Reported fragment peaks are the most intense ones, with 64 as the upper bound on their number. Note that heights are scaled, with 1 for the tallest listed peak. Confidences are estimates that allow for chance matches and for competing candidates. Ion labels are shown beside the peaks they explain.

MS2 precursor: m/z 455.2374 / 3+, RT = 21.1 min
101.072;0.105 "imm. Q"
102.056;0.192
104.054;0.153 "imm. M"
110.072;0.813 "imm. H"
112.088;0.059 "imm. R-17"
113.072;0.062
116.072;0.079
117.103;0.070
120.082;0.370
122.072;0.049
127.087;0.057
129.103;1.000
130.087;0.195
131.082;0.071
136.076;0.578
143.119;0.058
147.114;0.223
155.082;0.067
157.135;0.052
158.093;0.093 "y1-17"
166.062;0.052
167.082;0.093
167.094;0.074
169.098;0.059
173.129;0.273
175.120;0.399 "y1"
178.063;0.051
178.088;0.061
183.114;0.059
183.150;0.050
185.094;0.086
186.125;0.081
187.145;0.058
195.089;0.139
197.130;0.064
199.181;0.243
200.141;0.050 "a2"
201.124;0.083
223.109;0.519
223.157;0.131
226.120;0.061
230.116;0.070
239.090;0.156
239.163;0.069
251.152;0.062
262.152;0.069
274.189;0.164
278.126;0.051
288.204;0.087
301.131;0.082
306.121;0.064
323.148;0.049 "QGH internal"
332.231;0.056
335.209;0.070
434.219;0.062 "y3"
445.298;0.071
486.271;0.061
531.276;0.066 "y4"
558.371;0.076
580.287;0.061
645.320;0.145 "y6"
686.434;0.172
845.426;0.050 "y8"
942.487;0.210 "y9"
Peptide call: VQGHPSLGGPMQR
Posterior probability: 99%
Theoretical neutral mass: 1362.6827 Da
Matched intensity: 25%
Backbone bonds with an ion: 6 of 12
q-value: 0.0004
Protein's organism: Mus musculus
Residues whose order the peaks leave open: V1-H4, S6-L7, M11-Q12

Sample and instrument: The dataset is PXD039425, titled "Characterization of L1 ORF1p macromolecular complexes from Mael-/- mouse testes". The sample originates from Mus musculus. Sample details: strain: C57BL/6; material: testis extract; genotype: Mael knockout; time: 3 months of age; treatment: anti-ORF1p immunoprecipitation; rnase treatment: none. Protease for the digest: trypsin. Run on Q Exactive, fragmented with HCD.